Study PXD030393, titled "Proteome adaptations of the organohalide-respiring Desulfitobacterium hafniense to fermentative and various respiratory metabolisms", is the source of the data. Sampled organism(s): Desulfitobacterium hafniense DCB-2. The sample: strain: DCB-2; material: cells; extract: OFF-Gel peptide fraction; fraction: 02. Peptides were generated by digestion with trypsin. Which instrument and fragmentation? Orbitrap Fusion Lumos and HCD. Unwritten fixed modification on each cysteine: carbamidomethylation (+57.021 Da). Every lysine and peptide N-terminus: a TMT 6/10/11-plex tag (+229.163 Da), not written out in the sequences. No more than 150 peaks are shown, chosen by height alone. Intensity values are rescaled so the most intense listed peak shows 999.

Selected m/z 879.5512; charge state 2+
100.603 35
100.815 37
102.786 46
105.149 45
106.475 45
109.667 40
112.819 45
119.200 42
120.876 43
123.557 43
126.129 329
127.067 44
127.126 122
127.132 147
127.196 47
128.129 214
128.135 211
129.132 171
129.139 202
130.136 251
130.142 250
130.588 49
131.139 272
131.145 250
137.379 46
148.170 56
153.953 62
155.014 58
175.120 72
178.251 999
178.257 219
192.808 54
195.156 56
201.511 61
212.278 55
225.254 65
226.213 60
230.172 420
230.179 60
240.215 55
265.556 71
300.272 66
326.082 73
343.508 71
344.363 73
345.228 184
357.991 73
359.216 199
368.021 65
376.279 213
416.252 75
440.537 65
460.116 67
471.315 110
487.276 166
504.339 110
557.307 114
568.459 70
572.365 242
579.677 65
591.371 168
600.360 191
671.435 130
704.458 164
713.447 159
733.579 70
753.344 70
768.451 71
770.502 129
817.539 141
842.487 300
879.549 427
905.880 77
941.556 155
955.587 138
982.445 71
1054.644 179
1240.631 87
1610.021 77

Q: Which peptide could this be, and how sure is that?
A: EQLIEVLLSGAK
Certainty: 0.99

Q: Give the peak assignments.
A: 879.55 parent^2, 230.17 whole tag, 126.13 tag reporter, 842.49 b5, 131.14 tag reporter, 130.14 tag reporter, 130.14 tag reporter, 131.15 tag reporter, 572.37 a3, 128.13 tag reporter, 376.28 y1, 128.14 tag reporter, 129.14 tag reporter, 359.22 b1, 600.36 b3, 1054.64 b7, 129.13 tag reporter, 591.37 y4, 487.28 b2, 704.46 y5, 713.45 b4, 941.56 b6, 127.13 tag reporter, 817.54 y6, 127.13 tag reporter, 504.34 y3

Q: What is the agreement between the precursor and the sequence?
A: Error +9.9 ppm vs. calculated m/z 879.5425.

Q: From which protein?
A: Transcriptional regulator, TetR family (Dhaf_1118, B8FZV4), residues 189 to 200.

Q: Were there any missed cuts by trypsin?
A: None.

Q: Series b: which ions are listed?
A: b1, b2, b3, b4, b5, b6 and b7.